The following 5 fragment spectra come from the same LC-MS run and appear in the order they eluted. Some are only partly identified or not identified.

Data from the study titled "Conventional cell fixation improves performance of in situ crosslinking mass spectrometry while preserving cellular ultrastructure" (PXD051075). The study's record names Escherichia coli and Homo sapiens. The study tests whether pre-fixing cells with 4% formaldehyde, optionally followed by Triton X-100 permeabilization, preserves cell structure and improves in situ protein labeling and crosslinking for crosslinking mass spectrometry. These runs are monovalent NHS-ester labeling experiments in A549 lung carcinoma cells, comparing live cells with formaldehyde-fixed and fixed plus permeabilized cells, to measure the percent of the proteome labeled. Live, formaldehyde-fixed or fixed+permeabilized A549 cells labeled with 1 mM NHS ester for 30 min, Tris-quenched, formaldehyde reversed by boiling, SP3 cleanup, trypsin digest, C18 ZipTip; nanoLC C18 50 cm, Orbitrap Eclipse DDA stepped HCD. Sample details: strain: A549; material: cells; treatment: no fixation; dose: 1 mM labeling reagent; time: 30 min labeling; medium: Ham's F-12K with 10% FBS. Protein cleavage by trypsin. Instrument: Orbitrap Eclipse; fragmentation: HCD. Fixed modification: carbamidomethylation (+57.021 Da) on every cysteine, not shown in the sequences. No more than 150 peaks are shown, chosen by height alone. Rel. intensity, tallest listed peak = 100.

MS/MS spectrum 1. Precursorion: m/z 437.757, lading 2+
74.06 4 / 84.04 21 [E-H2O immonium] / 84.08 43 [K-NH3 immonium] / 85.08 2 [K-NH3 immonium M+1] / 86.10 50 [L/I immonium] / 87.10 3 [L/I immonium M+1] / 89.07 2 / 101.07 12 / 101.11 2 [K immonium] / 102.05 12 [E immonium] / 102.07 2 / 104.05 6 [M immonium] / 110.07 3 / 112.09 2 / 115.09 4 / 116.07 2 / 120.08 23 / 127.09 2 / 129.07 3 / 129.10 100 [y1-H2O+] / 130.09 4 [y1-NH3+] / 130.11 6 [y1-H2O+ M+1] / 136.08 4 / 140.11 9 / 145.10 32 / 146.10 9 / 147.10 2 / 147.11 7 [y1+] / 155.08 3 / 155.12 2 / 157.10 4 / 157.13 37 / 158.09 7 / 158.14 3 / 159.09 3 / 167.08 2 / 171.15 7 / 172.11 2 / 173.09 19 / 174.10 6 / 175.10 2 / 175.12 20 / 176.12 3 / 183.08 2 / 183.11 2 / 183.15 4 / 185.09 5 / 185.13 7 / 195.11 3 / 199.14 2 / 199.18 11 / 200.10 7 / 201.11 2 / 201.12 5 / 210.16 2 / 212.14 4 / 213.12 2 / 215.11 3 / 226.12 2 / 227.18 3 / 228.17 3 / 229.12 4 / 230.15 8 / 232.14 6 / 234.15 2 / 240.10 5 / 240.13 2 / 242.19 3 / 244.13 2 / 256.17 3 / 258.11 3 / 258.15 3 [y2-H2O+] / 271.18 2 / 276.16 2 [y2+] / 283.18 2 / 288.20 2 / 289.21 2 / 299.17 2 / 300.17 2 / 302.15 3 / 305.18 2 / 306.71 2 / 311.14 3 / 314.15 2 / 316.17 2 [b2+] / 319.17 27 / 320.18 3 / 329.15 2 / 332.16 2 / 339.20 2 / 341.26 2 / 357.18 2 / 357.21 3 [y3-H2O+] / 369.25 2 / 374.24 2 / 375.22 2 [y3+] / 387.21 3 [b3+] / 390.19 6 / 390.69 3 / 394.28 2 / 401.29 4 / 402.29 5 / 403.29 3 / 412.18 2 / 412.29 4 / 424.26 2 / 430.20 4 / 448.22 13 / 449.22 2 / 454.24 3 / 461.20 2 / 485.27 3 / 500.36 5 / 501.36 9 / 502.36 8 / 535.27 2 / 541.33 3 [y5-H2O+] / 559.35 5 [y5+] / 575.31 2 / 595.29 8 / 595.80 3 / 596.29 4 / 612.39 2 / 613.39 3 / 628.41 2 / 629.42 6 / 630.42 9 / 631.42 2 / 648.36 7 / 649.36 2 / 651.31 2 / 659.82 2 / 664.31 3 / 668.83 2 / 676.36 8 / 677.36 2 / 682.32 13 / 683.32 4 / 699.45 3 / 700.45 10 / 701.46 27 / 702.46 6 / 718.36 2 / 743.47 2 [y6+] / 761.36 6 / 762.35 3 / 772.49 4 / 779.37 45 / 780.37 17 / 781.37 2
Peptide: MK(+56.03)AIVEK, probability 40%; none of these, probability 60%

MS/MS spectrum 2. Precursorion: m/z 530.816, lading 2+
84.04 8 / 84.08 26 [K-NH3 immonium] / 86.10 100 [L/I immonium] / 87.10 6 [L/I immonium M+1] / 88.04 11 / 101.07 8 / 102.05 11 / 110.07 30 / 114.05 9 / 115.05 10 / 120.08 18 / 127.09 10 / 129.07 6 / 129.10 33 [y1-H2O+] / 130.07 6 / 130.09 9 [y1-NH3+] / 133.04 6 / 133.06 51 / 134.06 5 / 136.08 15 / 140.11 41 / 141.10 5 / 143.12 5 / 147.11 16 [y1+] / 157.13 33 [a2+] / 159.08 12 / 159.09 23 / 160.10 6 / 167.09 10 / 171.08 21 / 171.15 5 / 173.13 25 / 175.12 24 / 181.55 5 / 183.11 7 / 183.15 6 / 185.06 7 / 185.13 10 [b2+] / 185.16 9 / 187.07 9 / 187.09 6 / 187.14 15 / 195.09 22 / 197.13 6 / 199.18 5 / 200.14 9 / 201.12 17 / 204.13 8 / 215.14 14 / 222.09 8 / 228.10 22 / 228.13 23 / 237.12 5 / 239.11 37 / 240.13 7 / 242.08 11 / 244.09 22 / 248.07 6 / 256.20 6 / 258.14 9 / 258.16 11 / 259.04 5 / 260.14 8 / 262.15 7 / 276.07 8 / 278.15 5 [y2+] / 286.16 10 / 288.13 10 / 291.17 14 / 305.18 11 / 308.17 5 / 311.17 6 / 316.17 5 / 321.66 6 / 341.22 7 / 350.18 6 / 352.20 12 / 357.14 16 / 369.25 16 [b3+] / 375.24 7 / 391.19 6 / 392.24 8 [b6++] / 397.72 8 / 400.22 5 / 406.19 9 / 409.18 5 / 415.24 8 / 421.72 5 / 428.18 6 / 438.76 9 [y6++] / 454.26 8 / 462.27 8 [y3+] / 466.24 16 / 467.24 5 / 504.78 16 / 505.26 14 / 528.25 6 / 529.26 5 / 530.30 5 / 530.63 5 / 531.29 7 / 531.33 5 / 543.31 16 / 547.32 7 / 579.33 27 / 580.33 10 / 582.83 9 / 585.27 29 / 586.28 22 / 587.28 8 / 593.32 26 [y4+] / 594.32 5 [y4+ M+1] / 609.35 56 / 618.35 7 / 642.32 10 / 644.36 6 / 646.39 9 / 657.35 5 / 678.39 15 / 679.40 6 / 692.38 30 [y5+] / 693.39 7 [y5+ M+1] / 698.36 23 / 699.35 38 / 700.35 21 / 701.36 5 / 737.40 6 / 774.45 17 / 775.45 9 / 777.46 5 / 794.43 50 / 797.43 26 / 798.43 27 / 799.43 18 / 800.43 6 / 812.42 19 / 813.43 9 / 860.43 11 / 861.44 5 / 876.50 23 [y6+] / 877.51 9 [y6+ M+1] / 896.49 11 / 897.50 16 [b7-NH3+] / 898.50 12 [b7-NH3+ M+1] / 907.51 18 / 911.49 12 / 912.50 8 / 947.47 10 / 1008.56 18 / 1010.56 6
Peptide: ALK(+56.03)VMK(+56.03)MK, probability 75%; none of these, probability 25%

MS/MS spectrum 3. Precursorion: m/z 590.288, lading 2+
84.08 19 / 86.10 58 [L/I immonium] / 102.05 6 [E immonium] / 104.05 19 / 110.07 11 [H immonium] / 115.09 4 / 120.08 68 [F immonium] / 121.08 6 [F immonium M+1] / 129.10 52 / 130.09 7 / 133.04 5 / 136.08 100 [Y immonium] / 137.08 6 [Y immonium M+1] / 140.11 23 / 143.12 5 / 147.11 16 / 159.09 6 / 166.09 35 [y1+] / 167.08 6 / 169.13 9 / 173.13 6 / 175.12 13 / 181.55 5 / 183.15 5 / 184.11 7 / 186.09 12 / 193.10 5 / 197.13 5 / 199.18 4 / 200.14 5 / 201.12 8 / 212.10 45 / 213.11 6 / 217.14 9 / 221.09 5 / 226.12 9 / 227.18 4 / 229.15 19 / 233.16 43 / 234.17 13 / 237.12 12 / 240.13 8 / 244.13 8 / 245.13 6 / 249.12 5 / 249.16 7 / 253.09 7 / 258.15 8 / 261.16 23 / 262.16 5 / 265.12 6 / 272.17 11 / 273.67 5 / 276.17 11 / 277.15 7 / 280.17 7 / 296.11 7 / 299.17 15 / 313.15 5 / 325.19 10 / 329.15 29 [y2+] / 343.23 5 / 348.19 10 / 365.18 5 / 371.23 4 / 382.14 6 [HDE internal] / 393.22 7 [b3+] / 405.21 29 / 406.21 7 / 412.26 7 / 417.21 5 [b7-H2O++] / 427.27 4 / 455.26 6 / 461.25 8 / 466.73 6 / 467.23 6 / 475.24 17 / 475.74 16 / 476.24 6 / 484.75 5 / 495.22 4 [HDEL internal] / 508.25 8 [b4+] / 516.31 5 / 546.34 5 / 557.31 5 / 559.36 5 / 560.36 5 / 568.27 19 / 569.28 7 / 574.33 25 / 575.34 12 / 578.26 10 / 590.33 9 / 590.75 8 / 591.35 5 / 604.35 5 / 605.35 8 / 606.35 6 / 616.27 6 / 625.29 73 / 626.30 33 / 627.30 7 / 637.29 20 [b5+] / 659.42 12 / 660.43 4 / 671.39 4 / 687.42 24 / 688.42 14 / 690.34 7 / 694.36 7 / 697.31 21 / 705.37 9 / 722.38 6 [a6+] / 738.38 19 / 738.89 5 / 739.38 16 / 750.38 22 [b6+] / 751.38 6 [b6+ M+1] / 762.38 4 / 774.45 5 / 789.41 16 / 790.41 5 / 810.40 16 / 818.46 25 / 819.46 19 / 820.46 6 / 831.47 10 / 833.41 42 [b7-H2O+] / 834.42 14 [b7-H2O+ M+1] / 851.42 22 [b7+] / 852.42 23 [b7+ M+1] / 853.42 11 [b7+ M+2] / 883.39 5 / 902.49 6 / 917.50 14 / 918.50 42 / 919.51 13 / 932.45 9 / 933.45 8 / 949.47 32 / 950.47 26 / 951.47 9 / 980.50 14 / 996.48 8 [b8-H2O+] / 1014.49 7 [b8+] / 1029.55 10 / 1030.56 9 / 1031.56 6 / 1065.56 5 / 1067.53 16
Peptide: AK(+56.03)HDELTYF, probability 85%; none of these, probability 15%
Molecular formula: C55H78N12O17
Theoretical neutral mass: 1178.5608 Da

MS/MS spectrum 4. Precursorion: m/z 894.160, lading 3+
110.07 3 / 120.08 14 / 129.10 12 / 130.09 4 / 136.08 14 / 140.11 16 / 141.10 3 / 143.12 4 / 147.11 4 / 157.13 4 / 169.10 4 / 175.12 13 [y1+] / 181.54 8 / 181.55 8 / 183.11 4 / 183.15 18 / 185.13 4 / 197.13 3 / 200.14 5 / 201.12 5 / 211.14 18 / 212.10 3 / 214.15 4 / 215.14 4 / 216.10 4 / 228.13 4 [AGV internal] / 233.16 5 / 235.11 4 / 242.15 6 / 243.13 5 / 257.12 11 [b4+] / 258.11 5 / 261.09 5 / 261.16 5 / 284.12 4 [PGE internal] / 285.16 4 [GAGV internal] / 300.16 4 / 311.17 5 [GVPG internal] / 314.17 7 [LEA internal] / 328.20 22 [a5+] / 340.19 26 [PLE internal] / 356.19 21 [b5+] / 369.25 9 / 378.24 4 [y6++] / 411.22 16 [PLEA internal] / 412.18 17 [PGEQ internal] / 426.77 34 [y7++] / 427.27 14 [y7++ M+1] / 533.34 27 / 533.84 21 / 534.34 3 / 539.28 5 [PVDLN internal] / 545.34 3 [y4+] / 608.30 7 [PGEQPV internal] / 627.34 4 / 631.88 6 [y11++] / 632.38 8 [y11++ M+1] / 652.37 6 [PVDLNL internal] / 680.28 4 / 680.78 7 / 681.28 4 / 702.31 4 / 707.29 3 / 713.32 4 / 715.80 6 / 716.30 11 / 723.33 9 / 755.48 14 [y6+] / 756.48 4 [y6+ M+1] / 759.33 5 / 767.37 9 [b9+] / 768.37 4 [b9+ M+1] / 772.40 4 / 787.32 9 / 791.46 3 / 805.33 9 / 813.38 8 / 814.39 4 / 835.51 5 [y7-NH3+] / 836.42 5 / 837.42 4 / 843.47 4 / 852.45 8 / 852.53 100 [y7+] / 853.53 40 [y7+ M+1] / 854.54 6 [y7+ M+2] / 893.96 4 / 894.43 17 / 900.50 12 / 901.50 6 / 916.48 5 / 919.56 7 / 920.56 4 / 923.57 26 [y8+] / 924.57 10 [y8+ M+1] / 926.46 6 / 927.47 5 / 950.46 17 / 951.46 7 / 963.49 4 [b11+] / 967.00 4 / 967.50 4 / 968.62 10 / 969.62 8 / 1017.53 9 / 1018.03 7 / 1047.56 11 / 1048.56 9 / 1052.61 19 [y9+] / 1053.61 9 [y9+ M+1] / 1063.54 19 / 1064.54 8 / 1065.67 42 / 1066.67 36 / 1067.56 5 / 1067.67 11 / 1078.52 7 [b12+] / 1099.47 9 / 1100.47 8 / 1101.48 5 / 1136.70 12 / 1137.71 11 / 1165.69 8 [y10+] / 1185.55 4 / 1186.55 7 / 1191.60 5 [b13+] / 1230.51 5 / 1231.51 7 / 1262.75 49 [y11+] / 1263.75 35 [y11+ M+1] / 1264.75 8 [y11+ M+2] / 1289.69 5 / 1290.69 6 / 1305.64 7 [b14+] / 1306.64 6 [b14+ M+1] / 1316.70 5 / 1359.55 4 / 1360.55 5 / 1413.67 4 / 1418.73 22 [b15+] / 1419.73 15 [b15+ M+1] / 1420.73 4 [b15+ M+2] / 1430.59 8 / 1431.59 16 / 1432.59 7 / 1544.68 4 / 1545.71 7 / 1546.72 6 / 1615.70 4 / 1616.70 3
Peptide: AGAGVPGEQPVDLNLPLEAPPISK(+56.03)VR, probability 90%
Molecular formula: C120H198N32O37
Theoretical neutral mass: 2679.4596 Da

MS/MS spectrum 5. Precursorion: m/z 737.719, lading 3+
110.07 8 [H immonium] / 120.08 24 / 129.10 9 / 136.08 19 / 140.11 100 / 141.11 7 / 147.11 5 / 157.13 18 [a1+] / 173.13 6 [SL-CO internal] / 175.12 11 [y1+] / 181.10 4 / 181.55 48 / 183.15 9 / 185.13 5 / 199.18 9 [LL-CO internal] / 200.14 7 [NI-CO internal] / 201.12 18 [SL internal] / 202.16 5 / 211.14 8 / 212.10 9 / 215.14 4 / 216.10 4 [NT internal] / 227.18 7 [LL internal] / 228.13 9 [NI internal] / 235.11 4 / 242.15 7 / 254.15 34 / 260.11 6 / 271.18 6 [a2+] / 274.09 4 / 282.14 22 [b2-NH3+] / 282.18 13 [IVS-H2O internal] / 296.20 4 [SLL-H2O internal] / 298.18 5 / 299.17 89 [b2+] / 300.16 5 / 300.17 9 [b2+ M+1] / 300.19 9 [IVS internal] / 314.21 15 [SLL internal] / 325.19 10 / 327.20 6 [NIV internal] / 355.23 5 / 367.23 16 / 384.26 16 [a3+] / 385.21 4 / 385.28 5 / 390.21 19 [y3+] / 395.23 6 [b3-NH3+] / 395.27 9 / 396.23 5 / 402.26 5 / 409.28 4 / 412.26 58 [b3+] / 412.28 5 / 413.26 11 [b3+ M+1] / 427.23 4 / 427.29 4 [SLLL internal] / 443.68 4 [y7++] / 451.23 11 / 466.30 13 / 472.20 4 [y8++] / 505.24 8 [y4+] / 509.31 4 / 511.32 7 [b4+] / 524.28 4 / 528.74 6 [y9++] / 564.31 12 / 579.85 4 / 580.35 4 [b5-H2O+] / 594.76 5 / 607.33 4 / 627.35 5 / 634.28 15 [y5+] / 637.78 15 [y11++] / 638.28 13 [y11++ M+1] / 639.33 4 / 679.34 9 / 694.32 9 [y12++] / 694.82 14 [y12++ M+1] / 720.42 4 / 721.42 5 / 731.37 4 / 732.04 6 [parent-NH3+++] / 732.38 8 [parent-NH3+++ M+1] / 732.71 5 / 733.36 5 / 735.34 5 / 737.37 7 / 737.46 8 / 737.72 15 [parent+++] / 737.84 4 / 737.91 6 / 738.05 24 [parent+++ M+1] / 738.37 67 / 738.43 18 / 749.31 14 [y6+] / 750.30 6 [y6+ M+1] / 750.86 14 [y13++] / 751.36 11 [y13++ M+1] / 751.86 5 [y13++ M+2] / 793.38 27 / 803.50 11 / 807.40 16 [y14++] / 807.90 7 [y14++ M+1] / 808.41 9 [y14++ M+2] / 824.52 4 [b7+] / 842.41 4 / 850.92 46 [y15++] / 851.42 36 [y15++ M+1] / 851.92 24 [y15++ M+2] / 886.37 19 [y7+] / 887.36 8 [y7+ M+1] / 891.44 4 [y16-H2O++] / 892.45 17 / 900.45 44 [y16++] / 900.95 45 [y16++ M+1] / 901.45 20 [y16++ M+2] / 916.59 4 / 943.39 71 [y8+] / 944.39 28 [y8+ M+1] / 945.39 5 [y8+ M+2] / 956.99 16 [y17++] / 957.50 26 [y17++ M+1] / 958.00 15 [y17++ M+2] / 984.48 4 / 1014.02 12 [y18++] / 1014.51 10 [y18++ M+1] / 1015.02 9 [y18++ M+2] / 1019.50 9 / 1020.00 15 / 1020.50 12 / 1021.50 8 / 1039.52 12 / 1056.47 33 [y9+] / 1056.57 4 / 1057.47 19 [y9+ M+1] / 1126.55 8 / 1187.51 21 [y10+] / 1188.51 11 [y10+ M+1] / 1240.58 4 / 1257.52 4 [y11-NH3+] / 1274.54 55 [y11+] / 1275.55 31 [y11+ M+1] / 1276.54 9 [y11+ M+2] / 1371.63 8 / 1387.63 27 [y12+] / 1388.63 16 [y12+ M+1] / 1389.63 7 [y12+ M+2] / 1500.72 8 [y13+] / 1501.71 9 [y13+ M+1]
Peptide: K(+56.03)NIVSLLLSMLGHDEDNTR, probability 90%
Molecular formula: C94H159N27O32S
Theoretical neutral mass: 2210.1365 Da